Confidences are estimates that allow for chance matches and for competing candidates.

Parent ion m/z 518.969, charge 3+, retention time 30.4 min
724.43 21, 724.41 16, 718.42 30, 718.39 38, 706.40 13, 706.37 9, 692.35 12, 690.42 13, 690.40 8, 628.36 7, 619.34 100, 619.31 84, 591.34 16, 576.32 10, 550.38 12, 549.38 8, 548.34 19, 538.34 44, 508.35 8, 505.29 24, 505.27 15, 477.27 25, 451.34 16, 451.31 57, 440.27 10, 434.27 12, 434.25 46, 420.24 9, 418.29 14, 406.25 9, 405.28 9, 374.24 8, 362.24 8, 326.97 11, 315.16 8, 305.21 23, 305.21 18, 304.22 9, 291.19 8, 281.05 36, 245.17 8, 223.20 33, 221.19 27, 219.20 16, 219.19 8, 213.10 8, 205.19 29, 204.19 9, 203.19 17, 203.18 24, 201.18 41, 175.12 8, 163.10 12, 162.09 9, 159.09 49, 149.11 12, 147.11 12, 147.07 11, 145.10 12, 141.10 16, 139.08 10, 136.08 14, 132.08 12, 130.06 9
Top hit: (itraq8)-EANVIWSK(itraq8), confident
Chemical formula: C57[13C]14H115N17[15N]2O19
Explained intensity: 34%
Protein match: Titin (TTN, A0ABI8A553)
Observed mass: 1553.885 Da
Residues the ladder does not order: none
Annotated peaks:
451.31 → y1
538.34 → y2
724.43 → y3
434.25 → b1
505.29 → b2
619.34 → b3
718.39 → b4
406.25 → a1
591.34 → a3
159.09 → imm(W)
305.21 → tag ion

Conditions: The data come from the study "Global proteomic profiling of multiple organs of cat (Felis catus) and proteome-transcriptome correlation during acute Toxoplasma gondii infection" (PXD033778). Sample source (organism): Felis catus. Experimental condition: time: 7 days post-infection. Proteins were proteolysed with trypsin. Source instrument: TripleTOF 5600.